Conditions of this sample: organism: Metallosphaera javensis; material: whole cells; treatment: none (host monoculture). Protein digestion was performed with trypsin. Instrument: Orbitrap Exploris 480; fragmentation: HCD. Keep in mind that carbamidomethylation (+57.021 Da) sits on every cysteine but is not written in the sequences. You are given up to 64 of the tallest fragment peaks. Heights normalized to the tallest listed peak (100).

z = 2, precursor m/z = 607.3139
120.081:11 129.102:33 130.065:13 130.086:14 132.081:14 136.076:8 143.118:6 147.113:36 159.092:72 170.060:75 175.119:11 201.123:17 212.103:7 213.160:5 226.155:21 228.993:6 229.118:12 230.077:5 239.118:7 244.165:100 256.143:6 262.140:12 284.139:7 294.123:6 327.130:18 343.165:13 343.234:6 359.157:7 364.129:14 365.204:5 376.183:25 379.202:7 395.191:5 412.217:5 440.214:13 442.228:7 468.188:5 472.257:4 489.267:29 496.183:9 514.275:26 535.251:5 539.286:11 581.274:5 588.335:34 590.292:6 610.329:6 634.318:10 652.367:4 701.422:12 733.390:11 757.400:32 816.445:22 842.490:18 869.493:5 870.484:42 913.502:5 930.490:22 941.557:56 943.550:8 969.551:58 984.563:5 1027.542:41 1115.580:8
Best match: unidentified
Precursor neutral mass: 1212.613 Da